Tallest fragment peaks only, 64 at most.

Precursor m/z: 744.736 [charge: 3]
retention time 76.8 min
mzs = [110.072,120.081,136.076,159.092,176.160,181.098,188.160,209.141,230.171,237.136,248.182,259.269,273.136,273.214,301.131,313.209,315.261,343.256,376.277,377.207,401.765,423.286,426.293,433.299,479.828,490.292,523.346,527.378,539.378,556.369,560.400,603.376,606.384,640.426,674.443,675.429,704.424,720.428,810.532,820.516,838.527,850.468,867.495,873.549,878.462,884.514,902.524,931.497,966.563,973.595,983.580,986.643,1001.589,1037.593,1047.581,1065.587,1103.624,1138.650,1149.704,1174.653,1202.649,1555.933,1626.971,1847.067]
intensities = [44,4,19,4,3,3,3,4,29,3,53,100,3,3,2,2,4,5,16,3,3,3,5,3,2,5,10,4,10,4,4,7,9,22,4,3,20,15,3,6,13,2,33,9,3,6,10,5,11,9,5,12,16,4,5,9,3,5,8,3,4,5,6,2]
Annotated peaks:
| m/z | ion |
|---|---|
| 376.277 | y1 +K[TMT6plex] |
| 523.346 | y2 +F |
| 931.497 | y5 +FNM[Oxidation] |
| 377.207 | b1 +[TMT6plex]-M[Oxidation] |
| 490.292 | b2 +L |
| 603.376 | b3 +L |
| 704.424 | b4 +T |
| 902.524 | b6 +PT |
| 1065.587 | b7 +Y |
| 1202.649 | b8 +H |
| 606.384 | y3-CH4SO |
| 720.428 | y4-CH4SO |
| 867.495 | y5-CH4SO |
| 966.563 | y6-CH4SO |
| 1103.624 | y7-CH4SO |
| 426.293 | b2-CH4SO |
| 539.378 | b3-CH4SO |
| 640.426 | b4-CH4SO |
| 838.527 | b6-CH4SO |
| 884.514 | b6-H2O |
| 1001.589 | b7-CH4SO |
| 1047.581 | b7-H2O |
| 1138.650 | b8-CH4SO |
| 1037.593 | a7 |
| 1174.653 | a8 |
| 110.072 | imm(H) |
| 120.081 | imm(F) |
| 136.076 | imm(Y) |
| 230.171 | whole tag |
First choice: [TMT6plex]-M[Oxidation]LLTPTYHVFNM[Oxidation]FK[TMT6plex]
Confidence in the match: 0.99
Other candidates: none found
Modifications: a TMT 6/10/11-plex tag on the N-terminus, oxidation on M1, oxidation on M12 and a TMT 6/10/11-plex tag on K14
Intensity explained: 54%
Cleavages seen: 10 of 13
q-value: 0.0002
Taxon: Bacillus subtilis

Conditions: The sample derives from Bacillus subtilis PY79. Sample details: strain: PY79; material: mature spores; extract: high pH reversed-phase peptide fraction; fraction: 8. The protein sample was treated with trypsin for digestion. The measurements were made on Orbitrap Fusion.